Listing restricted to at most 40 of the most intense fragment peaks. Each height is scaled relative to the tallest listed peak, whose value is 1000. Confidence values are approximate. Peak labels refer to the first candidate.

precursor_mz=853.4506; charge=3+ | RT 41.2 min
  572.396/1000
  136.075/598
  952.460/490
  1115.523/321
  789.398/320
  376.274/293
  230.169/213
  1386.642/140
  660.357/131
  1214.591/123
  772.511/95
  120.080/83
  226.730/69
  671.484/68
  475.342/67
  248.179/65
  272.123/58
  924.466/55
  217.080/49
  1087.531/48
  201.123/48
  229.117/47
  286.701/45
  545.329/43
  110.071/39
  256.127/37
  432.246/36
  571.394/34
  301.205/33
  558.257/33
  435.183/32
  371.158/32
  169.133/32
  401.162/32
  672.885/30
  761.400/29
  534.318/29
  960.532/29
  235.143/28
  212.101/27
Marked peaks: 376.274 is y1; 475.342 is y2; 572.396 is y3; 286.701 is y3^2; 772.511 is y5; 672.885 is y11^2; 301.205 is b1; 432.246 is b2; 545.329 is b3; 660.357 is b4; 789.398 is b5; 952.460 is b6; 1115.523 is b7; 1214.591 is b8; 1386.642 is b10; 761.400 is a5; 924.466 is a6; 1087.531 is a7; 201.123 is internal TV; 217.080 is internal DT; 229.117 is internal LD; 272.123 is internal VGD; 401.162 is internal GDID; 435.183 is internal YVGD; 136.075 is imm Y; 230.169 is tag ion
Putative IDs:
1. [TMT6plex]-AMLDEYYVGDIDTATVPVK[TMT6plex] (99%)
PTMs: a TMT 6/10/11-plex tag on the N-terminus and a TMT 6/10/11-plex tag on K19; Formula: C110[13C]8H186N22[15N]2O36S; Monoisotopic mass: 2557.3391 Da; Precursor error: -3.6 ppm; Matched intensity: 88%; Cleavages seen: 13 of 18; Protein: Cytochrome B5 isoform D (CYTB5-D, Q9ZWT2); Position in protein: 70-88; Protein's organism: Arabidopsis thaliana; Observed mass: 2557.330 Da; Residues whose order the peaks leave open: G9-D10, I11-A14, T15-V16

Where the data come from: Organism of origin: Arabidopsis thaliana. Peptides were generated by digestion with trypsin. The peptide ions were fragmented by HCD; the mass spectrometer was Q Exactive.